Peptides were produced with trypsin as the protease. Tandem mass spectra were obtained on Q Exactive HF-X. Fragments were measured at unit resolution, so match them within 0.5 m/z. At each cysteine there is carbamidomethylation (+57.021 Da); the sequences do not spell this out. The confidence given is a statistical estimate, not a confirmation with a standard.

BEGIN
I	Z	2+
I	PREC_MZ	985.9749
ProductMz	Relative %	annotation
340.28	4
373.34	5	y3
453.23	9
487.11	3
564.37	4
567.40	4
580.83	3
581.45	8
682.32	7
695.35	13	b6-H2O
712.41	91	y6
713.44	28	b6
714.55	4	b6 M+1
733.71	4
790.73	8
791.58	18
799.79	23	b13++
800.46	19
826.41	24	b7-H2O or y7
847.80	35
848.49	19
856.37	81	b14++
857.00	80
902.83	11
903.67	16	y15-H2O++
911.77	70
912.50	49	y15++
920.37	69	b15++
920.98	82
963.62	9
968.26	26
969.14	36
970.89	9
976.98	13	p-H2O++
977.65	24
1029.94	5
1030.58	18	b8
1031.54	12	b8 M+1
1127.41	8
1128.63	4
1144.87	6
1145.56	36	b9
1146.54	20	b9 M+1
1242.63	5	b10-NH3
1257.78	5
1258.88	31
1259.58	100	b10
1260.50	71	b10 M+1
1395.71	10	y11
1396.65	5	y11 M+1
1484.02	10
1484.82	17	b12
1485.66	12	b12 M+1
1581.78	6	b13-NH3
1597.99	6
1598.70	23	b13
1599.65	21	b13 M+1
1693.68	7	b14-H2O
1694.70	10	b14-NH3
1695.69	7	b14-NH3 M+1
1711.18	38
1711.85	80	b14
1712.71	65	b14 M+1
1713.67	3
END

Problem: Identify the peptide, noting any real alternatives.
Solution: FVDTIHMWDNPQNIQL - 99%